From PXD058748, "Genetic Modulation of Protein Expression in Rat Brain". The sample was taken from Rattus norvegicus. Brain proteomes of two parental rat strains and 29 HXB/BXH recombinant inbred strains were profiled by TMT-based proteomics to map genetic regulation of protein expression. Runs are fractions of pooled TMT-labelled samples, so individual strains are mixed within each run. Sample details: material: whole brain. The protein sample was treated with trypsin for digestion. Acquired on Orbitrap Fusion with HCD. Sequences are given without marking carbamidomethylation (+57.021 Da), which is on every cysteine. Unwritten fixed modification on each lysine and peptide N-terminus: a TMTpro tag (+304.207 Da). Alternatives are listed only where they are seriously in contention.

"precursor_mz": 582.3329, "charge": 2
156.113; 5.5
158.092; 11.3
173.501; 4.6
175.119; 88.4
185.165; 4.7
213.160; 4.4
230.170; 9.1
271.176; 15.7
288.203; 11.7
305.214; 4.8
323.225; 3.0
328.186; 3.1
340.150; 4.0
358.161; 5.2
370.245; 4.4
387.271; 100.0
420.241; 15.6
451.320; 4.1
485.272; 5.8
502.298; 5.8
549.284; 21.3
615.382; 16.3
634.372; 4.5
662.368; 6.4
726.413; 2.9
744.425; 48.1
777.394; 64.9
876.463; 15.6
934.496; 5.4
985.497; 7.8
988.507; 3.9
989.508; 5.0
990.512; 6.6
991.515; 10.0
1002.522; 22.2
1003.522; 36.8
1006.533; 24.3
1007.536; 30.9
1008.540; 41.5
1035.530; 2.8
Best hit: DEIDVLR
Assignment confidence: very high
Mods: only the fixed ones; Formula: C44[13C]7H87N11[15N]2O17; Precursor mass error: -0.5 ppm; Bond coverage: 6 of 6; Precursor neutral mass: 1162.651 Da; Order not fixed by the main ion series: none
Fragment assignments: 387.271 -> y3, 175.119 -> y1, 777.394 -> b4, 744.425 -> y6, 549.284 -> b2, 615.382 -> y5, 271.176 -> y2-NH3, 876.463 -> b5, 420.241 -> b1, 288.203 -> y2, 158.092 -> y1-NH3, 662.368 -> b3, 485.272 -> y4-NH3, 502.298 -> y4, 358.161 -> EID internal, 305.214 -> intact tag, 185.165 -> VL-CO internal, 634.372 -> a3, 370.245 -> y3-NH3, 213.160 -> VL internal, 340.150 -> EID-H2O internal, 328.186 -> IDV internal, 726.413 -> y6-H2O